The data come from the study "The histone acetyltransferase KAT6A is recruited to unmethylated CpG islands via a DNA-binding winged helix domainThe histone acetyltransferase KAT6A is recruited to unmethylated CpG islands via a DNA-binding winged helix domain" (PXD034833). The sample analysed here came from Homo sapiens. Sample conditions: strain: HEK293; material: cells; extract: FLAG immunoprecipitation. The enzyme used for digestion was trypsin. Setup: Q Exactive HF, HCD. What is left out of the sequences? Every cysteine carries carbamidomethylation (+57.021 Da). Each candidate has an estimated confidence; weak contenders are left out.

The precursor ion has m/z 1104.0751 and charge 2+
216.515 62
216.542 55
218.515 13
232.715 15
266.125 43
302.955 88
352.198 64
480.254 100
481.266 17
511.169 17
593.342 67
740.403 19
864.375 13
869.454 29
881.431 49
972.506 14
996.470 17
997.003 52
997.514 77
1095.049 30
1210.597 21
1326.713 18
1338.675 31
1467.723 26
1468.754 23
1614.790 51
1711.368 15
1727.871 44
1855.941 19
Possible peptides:
1) TLHQIFEKLTDNGTEFSVK 99%
Theoretical neutral mass: 2206.1270 Da | Cleavages seen: 10 of 18 | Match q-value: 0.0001 | Source protein: Kinesin-like protein KIF11 (KIF11, P52732) | Observed mass: 2206.136 Da
Marked peaks:
m/z 480.254: b4
m/z 593.342: b5
m/z 352.198: b3
m/z 997.003: y17++
m/z 1614.790: y14
m/z 881.431: y8
m/z 1727.871: b15
m/z 266.125: int. HQ
m/z 1338.675: y12
m/z 1095.049: precursor-H2O++
m/z 869.454: b7
m/z 1467.723: y13
m/z 1210.597: y11
m/z 1855.941: y16
m/z 740.403: b6
m/z 1326.713: b11
m/z 996.470: y9